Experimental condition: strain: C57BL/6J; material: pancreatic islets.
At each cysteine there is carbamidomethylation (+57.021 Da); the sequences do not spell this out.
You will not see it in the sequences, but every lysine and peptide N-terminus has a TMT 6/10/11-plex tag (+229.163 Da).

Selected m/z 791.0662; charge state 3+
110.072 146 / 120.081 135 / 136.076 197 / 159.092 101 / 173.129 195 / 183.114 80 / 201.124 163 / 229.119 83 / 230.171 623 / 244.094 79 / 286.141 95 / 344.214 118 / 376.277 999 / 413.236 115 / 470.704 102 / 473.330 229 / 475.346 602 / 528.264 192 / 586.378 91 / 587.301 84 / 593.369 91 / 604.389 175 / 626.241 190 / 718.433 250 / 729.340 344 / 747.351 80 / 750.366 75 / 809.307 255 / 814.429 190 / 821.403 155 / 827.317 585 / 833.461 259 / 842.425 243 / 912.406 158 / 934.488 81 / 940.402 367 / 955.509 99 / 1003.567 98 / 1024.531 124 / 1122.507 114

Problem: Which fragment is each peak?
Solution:
- 376.277: y1
- 475.346: y2
- 604.389: y3
- 718.433: y4
- 833.461: y5
- 1003.567: y7
- 344.214: b1
- 626.241: b3
- 827.317: b5
- 940.402: b6
- 586.378: y3-H2O
- 413.236: b2-H3PO4
- 528.264: b3-H3PO4
- 729.340: b5-H3PO4
- 809.307: b5-H2O
- 842.425: b6-H3PO4
- 955.509: b7-H3PO4
- 1122.507: b8-H2O
- 912.406: a6
- 173.129: int LS-CO
- 183.114: int LS-H2O
- 201.124: int LS
- 229.119: int LD
- 244.094: int NE
- 286.141: int LDG
- 230.171: whole tag

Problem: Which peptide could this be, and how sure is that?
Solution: NS[Phospho]DSNLLSLDGLDNEVK (99%)

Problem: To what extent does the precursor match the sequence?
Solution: Theoretical m/z 791.0647; mass error +1.9 ppm.

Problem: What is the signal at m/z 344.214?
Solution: Ion: b1. m/z: 344.214. Corresponds to the first residue (N), charge 1+.